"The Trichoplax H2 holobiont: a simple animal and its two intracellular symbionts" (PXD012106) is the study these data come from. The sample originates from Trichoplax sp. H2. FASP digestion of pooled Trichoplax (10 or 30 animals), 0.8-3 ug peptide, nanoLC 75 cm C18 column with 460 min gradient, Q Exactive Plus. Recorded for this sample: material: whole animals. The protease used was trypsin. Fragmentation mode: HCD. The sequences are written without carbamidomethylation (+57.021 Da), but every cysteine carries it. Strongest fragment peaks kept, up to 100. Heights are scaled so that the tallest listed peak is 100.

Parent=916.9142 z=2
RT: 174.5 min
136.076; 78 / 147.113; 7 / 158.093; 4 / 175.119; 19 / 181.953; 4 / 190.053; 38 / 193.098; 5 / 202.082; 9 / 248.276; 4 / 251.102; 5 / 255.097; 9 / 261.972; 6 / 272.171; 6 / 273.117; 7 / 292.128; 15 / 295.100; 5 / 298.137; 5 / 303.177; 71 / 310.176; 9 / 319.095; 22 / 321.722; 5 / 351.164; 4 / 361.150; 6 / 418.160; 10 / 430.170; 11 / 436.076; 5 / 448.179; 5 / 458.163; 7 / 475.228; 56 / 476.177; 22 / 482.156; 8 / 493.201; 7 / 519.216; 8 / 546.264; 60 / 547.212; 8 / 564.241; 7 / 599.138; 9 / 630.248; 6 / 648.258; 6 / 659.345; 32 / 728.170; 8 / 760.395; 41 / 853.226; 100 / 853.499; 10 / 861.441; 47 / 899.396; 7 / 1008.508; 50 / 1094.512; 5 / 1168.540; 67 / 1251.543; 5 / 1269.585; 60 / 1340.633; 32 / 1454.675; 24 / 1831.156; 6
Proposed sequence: AGYSNATCFTTLAGDGAR (very high)
PTMs: only the fixed ones
Theoretical neutral mass: 1831.8159 Da
Cleavages seen: 13 of 17
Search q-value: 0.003
Source protein: Galactokinase (TRIADDRAFT_53667, B3RPU6)
Position in protein: 366-383
Precursor neutral mass: 1831.814 Da
Order not shown by the fragments: A1-Y3, G14-D15, G16-A17
Explained peaks:
136.076  immonium Y
158.093  y1-NH3
175.119  y1
202.082  internal-SN
251.102  internal-YS
273.117  internal-SNA
292.128  b3
303.177  y3
361.150  b4-H2O
475.228  y5
476.177  b5-NH3
493.201  b5
546.264  y6
547.212  b6-NH3
564.241  b6
648.258  b7-NH3
659.345  y7
760.395  y8
861.441  y9
1008.508  y10
1168.540  y11
1269.585  y12
1340.633  y13
1454.675  y14